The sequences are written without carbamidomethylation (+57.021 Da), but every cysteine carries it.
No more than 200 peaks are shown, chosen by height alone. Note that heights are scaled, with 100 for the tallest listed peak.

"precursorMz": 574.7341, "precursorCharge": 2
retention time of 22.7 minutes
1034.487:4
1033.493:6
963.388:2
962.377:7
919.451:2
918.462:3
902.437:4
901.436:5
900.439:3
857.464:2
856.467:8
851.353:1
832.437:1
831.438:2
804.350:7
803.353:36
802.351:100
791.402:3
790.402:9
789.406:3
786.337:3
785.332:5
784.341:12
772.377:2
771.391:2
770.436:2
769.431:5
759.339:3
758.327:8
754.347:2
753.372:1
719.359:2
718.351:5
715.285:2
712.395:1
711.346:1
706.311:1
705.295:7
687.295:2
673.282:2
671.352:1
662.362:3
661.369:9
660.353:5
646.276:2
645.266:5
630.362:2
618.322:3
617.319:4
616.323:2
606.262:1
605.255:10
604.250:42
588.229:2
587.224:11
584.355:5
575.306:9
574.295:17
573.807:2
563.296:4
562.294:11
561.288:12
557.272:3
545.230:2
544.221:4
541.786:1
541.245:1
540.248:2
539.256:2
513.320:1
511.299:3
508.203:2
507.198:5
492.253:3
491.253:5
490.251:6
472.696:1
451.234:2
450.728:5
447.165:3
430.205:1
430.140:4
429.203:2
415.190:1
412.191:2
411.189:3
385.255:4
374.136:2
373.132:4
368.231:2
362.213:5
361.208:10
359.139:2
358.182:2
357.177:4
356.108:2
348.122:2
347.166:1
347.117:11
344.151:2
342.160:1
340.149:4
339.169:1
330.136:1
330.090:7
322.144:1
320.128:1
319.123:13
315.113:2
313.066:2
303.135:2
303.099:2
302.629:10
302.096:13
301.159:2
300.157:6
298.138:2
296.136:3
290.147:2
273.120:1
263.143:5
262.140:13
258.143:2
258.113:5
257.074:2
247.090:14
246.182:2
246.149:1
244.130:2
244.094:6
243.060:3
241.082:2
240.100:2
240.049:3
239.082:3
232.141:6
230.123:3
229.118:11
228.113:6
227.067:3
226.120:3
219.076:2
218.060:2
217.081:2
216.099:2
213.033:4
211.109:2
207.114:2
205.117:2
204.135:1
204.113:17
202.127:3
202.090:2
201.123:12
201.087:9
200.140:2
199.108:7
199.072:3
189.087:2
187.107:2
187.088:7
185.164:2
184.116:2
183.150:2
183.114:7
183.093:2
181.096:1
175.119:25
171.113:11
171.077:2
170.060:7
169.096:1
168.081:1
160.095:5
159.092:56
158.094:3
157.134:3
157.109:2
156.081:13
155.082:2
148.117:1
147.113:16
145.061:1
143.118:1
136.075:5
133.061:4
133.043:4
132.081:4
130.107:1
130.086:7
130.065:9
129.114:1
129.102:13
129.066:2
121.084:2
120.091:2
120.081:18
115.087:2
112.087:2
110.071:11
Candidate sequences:
1) WCPTPGCDR	99%
Monoisotopic mass: 1147.4539 Da
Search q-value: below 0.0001
Residues the ladder does not order: G6-C7
Matched peaks:
m/z 112.087: imm. R-NH3
m/z 129.114: imm. R
m/z 133.043: imm. C(cam)
m/z 157.109: y(1)-H2O
m/z 158.094: y(1)-NH3
m/z 159.092: imm. W
m/z 160.095: imm. W iso1
m/z 175.119: y(1)
m/z 273.120: y(2)-NH3
m/z 290.147: y(2)
m/z 302.629: y(5)^2+
m/z 315.113: PGC internal
m/z 319.123: a(2)
m/z 320.128: a(2) iso1
m/z 344.151: y(6)-H2O^2+
m/z 347.117: b(2)
m/z 348.122: b(2) iso1
m/z 359.139: CPT internal
m/z 430.140: PGCD internal
m/z 507.198: y(4)
m/z 508.203: y(4) iso1
m/z 587.224: y(5)-NH3
m/z 588.229: y(5)-NH3 iso1
m/z 604.250: y(5)
m/z 605.255: y(5) iso1
m/z 606.262: y(5) iso2
m/z 687.295: y(6)-H2O
m/z 705.295: y(6)
m/z 784.341: y(7)-H2O
m/z 785.332: y(7)-NH3
m/z 786.337: y(7)-NH3 iso1
m/z 802.351: y(7)
m/z 803.353: y(7) iso1
m/z 804.350: y(7) iso2
m/z 962.377: y(8)
m/z 963.388: y(8) iso1

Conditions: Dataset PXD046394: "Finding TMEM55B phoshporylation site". Derived from Homo sapiens. The sample: strain: U2OS; material: cells; genotype: TMEM55B wild type-GFP expression (adenovirus); treatment: sodium arsenite; dose: 300 µM; time: 2 h; extract: GFP pull-down, gel band, chymotrypsin digest. Data were collected with HCD fragmentation on Orbitrap Fusion Lumos.